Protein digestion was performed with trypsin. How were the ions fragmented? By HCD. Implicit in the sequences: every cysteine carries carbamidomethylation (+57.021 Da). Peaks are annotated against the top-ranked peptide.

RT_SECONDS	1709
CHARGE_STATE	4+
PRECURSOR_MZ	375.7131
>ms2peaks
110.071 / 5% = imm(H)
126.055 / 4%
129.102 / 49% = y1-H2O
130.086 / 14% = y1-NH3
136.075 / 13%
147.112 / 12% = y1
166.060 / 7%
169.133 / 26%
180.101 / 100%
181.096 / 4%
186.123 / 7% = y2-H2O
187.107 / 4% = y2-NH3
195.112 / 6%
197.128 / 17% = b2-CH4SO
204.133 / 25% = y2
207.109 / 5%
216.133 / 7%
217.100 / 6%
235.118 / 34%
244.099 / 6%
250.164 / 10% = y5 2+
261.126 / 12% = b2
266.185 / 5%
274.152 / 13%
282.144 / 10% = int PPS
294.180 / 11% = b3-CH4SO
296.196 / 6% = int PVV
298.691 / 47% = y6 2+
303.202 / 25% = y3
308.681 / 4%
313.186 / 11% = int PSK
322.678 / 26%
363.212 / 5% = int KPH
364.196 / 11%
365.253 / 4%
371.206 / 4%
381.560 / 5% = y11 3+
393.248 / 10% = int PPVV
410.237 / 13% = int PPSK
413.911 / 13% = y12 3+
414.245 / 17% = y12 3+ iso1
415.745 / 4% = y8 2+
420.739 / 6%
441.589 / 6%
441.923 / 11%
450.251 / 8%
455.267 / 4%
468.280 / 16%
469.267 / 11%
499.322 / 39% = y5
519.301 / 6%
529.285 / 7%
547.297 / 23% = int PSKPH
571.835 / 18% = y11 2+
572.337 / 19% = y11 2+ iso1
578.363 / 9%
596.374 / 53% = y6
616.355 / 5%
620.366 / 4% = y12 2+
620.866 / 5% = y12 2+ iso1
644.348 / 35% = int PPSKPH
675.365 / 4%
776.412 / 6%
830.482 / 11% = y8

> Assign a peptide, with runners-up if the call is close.
IM(ox)PPSKPHPPVVGK
Estimated probability: 0.99